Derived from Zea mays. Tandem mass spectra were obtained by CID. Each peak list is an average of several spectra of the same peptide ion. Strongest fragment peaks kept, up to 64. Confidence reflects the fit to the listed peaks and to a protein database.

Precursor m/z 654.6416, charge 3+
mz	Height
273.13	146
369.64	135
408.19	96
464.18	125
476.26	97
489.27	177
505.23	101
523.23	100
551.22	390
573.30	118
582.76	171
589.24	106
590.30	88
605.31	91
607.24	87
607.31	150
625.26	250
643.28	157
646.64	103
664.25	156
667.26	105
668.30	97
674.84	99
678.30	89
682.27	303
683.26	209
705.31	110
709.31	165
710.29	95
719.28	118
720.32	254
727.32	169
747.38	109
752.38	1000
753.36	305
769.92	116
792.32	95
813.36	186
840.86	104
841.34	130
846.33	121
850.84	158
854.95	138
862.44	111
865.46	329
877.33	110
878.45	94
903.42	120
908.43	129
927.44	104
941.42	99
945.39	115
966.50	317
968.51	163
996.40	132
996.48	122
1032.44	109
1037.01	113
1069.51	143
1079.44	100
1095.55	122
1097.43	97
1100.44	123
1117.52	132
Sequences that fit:
1. HYYSMWQTLFEIDTK (0.99)
Mods: none
Elemental formula: C92H128N20O26S
Share of listed intensity explained: 36%
Backbone bonds with an ion: 9 of 14
Stretches of unproven order: H1-Y3, W6-Q7, I12-T14
Explained peaks:
ion	m/z
a2+	273.13
b3+	464.18
y4+	476.26
FEID internal	505.23
a4+	523.23
b4+	551.22
y5+	605.31
b5-H2O+	664.25
b5+	682.27
y6+	752.38
y7+	865.46
b14++	908.43
y8+	966.50
b7+	996.40
b8-H2O+	1079.44
b8+	1097.43